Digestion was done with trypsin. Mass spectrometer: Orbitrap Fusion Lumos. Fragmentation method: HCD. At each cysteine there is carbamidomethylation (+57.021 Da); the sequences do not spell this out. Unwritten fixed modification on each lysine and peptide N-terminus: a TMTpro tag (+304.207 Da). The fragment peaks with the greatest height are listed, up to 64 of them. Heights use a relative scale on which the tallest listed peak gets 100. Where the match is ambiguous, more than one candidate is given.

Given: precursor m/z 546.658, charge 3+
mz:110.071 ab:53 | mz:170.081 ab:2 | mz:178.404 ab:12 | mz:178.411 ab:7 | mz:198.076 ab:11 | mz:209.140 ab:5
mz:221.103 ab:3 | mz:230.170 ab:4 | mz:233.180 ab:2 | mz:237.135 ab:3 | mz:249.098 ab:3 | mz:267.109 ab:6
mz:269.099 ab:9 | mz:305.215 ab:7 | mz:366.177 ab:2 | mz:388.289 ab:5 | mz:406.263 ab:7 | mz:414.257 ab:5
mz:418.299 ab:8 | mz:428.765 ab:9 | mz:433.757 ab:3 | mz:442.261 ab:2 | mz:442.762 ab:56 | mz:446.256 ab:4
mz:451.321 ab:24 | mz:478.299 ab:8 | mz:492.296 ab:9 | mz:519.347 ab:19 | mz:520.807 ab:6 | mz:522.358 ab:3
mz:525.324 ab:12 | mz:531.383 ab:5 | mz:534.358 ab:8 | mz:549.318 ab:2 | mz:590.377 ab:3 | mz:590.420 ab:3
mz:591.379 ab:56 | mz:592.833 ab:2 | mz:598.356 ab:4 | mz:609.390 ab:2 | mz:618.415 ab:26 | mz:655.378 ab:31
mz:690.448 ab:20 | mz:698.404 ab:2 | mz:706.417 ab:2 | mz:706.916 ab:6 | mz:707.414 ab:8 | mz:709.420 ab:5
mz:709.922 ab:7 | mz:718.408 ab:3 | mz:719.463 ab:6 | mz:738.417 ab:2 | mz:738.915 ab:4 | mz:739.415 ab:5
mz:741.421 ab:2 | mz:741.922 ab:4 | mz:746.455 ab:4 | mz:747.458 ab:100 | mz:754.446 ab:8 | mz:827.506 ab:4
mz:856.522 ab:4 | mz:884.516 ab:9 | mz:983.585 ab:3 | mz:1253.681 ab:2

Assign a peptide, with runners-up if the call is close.
1. TLVEHVGM[+15.9949]K - 0.99

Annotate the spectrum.
747.458 (b4); 442.762 (b5(2+)); 591.379 (y3-CH4SO); 110.071 (Imm-H); 655.378 (y3); 618.415 (b3); 451.321 (y1); 690.448 (y4-CH4SO); 519.347 (b2); 525.324 (precursor-CH4SO(3+)); 884.516 (b5); 492.296 (b6(2+)); 754.446 (y4); 534.358 (y2-CH4SO); 406.263 (b1); 305.215 (whole tag); 520.807 (b7(2+)); 719.463 (a4); 267.109 (int EH); 209.140 (int HV-CO); 414.257 (y5-CH4SO(2+)); 598.356 (y2); 446.256 (y5(2+)); 856.522 (a5); 827.506 (y5-CH4SO); 237.135 (int HV); 249.098 (int EH-H2O); 590.420 (a3); 983.585 (b6); 433.757 (b5-H2O(2+)); 366.177 (int VEH)

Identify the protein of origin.
Pumilio homolog 3 (PUM3, Q15397), residues 580 to 588.

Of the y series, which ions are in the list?
y1, y2, y3, y4 and y5.